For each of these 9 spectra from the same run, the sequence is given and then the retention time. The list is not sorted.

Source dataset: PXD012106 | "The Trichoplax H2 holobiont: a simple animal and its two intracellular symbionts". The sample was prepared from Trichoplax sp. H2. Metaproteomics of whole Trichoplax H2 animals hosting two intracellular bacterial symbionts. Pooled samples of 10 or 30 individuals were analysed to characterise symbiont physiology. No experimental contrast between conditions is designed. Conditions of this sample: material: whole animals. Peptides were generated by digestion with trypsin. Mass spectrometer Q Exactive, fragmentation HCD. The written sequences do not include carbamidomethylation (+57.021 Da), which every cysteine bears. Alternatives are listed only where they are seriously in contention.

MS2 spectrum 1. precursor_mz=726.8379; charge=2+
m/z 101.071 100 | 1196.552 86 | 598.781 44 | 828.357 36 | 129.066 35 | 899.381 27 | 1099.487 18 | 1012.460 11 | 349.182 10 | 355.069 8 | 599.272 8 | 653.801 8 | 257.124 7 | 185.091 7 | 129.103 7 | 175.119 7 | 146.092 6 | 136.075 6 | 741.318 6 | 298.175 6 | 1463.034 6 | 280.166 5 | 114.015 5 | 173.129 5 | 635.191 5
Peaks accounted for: y1 (175.119), y3 (349.182), y6 (741.318), y7 (828.357), y8 (899.381), y9 (1012.460), y10 (1099.487), y11 (1196.552), y11++ (598.781), b2 (129.066), b3 (257.124), y12-H2O++ (653.801), a2 (101.071), int PS (185.091), int PSL-H2O (280.166), int PSL (298.175), imm Y (136.075)
Proposed sequence: GAQPSLASNYDSSR (99%)
RT (min): 80.6

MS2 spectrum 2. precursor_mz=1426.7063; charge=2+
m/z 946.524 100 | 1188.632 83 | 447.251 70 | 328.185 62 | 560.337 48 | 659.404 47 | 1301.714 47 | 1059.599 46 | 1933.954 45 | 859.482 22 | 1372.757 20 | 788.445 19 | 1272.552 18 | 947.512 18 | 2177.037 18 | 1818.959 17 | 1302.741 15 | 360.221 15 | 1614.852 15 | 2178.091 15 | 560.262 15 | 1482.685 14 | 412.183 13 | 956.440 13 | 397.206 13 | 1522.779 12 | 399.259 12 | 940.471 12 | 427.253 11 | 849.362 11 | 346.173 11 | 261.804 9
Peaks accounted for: y3 (360.221), y4 (447.251), y5 (560.337), y6 (659.404), y7 (788.445), y8 (859.482), y9 (946.524), y10 (1059.599), y11 (1188.632), y12 (1301.714), y13 (1372.757), y15 (1614.852), y17 (1818.959), b3 (328.185), b4 (427.253), a4 (399.259)
Proposed sequence: LVDVSYGGENGFNQAIELSAEVLSNVK (90%)
RT (min): 417.2

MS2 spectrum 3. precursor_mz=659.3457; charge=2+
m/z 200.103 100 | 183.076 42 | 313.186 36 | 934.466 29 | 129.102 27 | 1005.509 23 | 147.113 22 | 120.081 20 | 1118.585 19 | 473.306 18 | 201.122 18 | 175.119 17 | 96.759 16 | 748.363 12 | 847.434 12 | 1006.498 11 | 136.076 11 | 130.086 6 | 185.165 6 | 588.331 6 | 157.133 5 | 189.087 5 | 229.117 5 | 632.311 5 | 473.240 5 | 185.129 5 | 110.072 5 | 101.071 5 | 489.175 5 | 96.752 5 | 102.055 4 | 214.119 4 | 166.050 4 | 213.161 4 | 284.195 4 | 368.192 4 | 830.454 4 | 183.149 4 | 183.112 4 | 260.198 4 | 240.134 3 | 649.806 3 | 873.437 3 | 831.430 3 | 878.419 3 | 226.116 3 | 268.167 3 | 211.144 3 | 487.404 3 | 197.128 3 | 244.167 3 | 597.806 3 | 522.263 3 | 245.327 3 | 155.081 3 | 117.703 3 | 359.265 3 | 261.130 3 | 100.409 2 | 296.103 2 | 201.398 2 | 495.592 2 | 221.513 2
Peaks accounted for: y1 (147.113), y2 (260.198), y3 (359.265), y4 (473.306), y5 (588.331), y6 (748.363), y7 (847.434), y8 (934.466), y9 (1005.509), y10 (1118.585), b2 (200.103), b3 (313.186), y1-H2O (129.102), y1-NH3 (130.086), b2-NH3 (183.076), int LA-CO (157.133), int LA (185.129), int VI-CO (185.165), int VI (213.161), int NV (214.119), int VCN[Deamidated]N (489.175), imm Q (101.071)
Proposed sequence: AQLASVCN[Deamidated]NVIK (95%)
RT (min): 131.8

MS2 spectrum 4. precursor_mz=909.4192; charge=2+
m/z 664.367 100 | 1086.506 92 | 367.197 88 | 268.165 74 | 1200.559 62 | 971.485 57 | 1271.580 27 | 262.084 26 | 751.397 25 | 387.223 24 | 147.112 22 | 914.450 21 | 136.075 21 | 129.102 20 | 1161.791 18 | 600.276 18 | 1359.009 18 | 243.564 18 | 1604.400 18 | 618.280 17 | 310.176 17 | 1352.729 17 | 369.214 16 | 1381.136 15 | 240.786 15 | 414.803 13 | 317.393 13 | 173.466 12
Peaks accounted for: y1 (147.112), y2 (310.176), y3 (367.197), y6 (664.367), y7 (751.397), y8 (914.450), y9 (971.485), y10 (1086.506), y11 (1200.559), y12 (1271.580), b4 (387.223), y1-H2O (129.102), b3-H2O (268.165), b4-H2O (369.214), b6-H2O (600.276), int TC (262.084), imm Y (136.075)
Proposed sequence: ATLTCANN[Deamidated]GYSPSIGYK (98%)
RT (min): 163.5

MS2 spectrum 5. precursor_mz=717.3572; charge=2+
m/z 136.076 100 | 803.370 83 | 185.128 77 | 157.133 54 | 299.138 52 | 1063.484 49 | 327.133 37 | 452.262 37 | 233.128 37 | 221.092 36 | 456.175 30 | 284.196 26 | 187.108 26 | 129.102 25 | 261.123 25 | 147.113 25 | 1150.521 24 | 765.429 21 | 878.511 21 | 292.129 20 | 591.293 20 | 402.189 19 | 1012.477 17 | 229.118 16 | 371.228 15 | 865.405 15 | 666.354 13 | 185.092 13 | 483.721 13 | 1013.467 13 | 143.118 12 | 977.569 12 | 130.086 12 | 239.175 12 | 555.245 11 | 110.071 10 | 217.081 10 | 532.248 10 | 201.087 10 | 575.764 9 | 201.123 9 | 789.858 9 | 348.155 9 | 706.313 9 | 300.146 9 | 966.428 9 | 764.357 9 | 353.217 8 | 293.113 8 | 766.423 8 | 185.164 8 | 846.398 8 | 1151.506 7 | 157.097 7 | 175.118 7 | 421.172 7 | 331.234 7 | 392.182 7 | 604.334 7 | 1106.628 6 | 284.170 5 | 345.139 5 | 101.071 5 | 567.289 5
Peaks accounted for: y1 (147.113), y5 (591.293), y6 (706.313), y7 (803.370), y7++ (402.189), y8 (966.428), y8++ (483.721), y9 (1063.484), y9++ (532.248), y10 (1150.521), y10++ (575.764), b2 (185.128), b3 (284.196), b4 (371.228), y1-H2O (129.102), y1-NH3 (130.086), b4-H2O (353.217), a2 (157.133), int SP-CO (157.097), int SP (185.092), int VS (187.108), int PY-CO (233.128), int PY (261.123), int SPY (348.155), imm Y (136.076)
Proposed sequence: ALVSPYPN[Deamidated]GCNIK (98%)
RT (min): 155.6

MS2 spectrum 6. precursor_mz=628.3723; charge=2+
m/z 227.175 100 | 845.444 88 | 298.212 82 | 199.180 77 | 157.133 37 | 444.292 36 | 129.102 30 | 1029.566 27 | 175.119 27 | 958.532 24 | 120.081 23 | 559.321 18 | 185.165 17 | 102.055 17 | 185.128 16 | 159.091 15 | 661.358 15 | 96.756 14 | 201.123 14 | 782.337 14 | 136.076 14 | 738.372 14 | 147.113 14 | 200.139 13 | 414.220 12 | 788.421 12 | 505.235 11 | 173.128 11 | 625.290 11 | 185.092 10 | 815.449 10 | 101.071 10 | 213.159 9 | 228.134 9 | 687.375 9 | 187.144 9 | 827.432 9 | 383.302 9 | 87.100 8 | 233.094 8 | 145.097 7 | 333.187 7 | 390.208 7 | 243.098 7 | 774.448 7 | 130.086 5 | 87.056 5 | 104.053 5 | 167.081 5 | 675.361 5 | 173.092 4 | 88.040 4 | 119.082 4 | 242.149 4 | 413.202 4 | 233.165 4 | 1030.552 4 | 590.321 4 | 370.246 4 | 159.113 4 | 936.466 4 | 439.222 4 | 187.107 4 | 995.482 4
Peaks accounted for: y1 (175.119), y4 (444.292), y5 (559.321), y6 (687.375), y7 (788.421), y8 (845.444), y9 (958.532), y10 (1029.566), b2 (227.175), b3 (298.212), y3-NH3 (370.246), y8-H2O (827.432), y8-H2O++ (414.220), a2 (199.180), int LA-CO (157.133), int LA (185.128), int VI-CO (185.165), int VI (213.159), int AIG (242.149), imm Q (101.071)
Proposed sequence: LLAIGTQN[Deamidated]GVIR (99%)
RT (min): 202.5

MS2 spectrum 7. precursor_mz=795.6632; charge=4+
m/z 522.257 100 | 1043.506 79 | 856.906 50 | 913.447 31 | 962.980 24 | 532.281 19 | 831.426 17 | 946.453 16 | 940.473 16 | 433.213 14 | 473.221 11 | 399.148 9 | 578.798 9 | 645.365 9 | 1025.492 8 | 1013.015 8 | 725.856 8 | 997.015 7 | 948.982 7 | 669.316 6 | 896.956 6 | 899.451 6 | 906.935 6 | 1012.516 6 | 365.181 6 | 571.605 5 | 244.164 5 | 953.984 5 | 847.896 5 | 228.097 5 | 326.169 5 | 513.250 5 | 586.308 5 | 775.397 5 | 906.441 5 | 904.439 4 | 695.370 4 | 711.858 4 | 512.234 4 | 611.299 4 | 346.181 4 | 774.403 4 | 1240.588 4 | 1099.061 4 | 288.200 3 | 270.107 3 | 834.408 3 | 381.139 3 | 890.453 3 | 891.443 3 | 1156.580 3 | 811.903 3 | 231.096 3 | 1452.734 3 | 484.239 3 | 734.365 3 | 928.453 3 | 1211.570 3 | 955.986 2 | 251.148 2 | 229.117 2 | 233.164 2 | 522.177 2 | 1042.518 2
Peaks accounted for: y4 (346.181), y5 (433.213), y6 (532.281), y7 (645.365), y8 (774.403), y9 (831.426), y10 (946.453), y11 (1043.506), y11++ (522.257), y12 (1156.580), y12++ (578.798), b4 (473.221), b5 (586.308), b12++ (669.316), b13++ (725.856), b13+++ (484.239), b15++ (856.906), b15+++ (571.605), b16++ (913.447), b17++ (962.980), b18++ (1012.516), y11-H2O (1025.492), y11-H2O++ (513.250), b3-H2O (326.169), b15-H2O++ (847.896), b16-H2O++ (904.439), b17-H2O++ (953.984), int DL (229.117), int TE (231.096), int PN[Deamidated]G (270.107), int PN[Deamidated]GE (399.148), int PN[Deamidated]GEI (512.234), int PN[Deamidated]GEIV (611.299), b18++ isotope (1013.015)
Proposed sequence: ITEELKDAHEGNIFDLVVLPN[Deamidated]GEIVSGGGR (99%)
RT (min): 408.6

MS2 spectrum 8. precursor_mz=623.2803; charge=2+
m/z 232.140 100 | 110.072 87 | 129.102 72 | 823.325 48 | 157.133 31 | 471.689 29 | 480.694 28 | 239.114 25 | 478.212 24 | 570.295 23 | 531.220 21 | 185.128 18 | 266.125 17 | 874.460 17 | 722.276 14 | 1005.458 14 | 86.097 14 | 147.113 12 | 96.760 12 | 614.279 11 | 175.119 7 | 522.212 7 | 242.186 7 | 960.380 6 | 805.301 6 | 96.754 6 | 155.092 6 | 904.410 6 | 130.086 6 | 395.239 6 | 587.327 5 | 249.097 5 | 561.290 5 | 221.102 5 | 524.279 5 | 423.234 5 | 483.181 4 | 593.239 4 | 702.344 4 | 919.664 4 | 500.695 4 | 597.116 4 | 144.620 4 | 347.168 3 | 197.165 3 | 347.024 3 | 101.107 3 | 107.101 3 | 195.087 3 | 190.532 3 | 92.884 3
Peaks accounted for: y1 (175.119), y2 (232.140), y3 (347.168), y4 (478.212), y5 (593.239), y6 (722.276), y7 (823.325), y8 (960.380), y8++ (480.694), y9++ (531.220), b2 (185.128), b4 (423.234), b5 (524.279), y7-H2O (805.301), y8-H2O++ (471.689), y9-H2O++ (522.212), a2 (157.133), a4 (395.239), prec-H2O++ (614.279), int TH-H2O (221.102), int TH (239.114), int HTED (483.181), imm L/I (86.097), imm H (110.072)
Proposed sequence: ALTHTEDMN[Deamidated]GR (99%)
RT (min): 44.5

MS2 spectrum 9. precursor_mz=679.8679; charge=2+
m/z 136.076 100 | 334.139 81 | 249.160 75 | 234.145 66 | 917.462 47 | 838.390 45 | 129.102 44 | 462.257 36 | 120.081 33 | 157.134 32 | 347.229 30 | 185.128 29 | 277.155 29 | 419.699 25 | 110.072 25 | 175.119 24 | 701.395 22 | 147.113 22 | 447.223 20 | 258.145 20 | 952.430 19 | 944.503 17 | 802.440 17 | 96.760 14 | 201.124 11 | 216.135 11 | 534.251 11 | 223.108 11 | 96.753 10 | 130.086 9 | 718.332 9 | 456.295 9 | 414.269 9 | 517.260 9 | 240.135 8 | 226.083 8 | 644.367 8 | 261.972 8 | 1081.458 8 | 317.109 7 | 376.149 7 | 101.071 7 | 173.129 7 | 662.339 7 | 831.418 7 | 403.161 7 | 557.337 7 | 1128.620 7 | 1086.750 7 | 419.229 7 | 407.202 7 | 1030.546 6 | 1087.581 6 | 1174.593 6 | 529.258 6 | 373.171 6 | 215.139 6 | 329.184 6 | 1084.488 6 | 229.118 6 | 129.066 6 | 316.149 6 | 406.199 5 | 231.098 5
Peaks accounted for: y1 (175.119), y4 (456.295), y5 (557.337), y6 (644.367), y7 (701.395), y8 (802.440), y9 (917.462), y10 (1030.546), y11 (1087.581), y12 (1174.593), b2 (185.128), b4 (329.184), a2 (157.134)
Proposed sequence: LASGLDTGSTPIAR (99%)
RT (min): 134.5